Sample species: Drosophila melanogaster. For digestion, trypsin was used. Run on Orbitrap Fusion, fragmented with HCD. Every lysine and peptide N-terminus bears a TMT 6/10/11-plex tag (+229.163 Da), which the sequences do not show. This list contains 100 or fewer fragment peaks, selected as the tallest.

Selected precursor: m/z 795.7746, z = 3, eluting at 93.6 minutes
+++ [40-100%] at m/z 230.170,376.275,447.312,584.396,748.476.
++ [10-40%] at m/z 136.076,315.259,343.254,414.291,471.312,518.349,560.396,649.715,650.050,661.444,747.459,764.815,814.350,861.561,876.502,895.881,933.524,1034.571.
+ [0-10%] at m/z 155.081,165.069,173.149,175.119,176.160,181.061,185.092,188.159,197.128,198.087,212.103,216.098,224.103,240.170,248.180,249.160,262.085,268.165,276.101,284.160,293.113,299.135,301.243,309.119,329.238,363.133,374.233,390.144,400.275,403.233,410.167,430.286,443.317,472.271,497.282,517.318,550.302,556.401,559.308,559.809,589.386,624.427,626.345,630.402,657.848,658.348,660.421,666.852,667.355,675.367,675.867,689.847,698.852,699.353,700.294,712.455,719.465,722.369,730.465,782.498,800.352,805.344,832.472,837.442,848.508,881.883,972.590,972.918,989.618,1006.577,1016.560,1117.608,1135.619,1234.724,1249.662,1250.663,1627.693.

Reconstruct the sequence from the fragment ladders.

The precursor has m/z 795.7746 and charge 3+, which gives a neutral mass of 2384.302 Da.

y ladder from the C-terminus, baseline water + proton = 19.018:
y1 376.275: +357.257 = K(+229.16)
y2 447.312: +71.037 = A
y3 560.396: +113.084 = L/I
y4 661.444: +101.048 = T
y5 748.476: +87.032 = S
y6 861.561: +113.085 = L/I
y7 989.618: +128.057 = Q
Last y ion to MH+: 1395.69 = a gap, left open

b series, N-terminal residue first, counted from a proton (1.007):
b1 343.254: +342.247 = L/I with the terminal +229.16
b2 400.275: +57.021 = G
b3 471.312: +71.037 = A
b4 584.396: +113.084 = L/I
b5 747.459: +163.063 = Y
b6 876.502: +129.043 = E
b7 933.524: +57.022 = G
b8 1034.571: +101.047 = T
b9 1135.619: +101.048 = T
b10 1249.662: +114.043 = N

Between the cleavages of b 1249.662 and y 989.618, by the precursor mass: 147.04 = M(+15.99)

IGAIYEGTTNM[+15.9949]QLSTIAK is the matched peptide, and its calculated mass is 2384.303 Da. The masses do not tell L from I, so that choice is not read from the ladders.

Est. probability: 0.99
Assignments: 136.076 is immonium Y; 198.087 is internal TN-H2O; 216.098 is internal TN; 230.170 is cleaved tag; 262.085 is internal NM[+15.9949]; 276.101 is internal M[+15.9949]Q; 293.113 is internal YE; 315.259 is a1+; 343.254 is b1+; 363.133 is internal TNM[+15.9949]; 376.275 is y1+; 390.144 is internal NM[+15.9949]Q; 400.275 is b2+; 430.286 is y2-NH3+; 443.317 is a3+; 447.312 is y2+; 471.312 is b3+; 556.401 is a4+; 560.396 is y3+; 584.396 is b4+; 661.444 is y4+; 719.465 is a5+; 730.465 is y5-H2O+; 747.459 is b5+; 748.476 is y5+; 848.508 is a6+; 861.561 is y6+; 876.502 is b6+; 933.524 is b7+; 972.590 is y7-NH3+; 989.618 is y7+; 1006.577 is a8+; 1016.560 is b8-H2O+; 1034.571 is b8+; 1117.608 is b9-H2O+; 1135.619 is b9+; 1249.662 is b10+; 1250.663 is b10+ M+1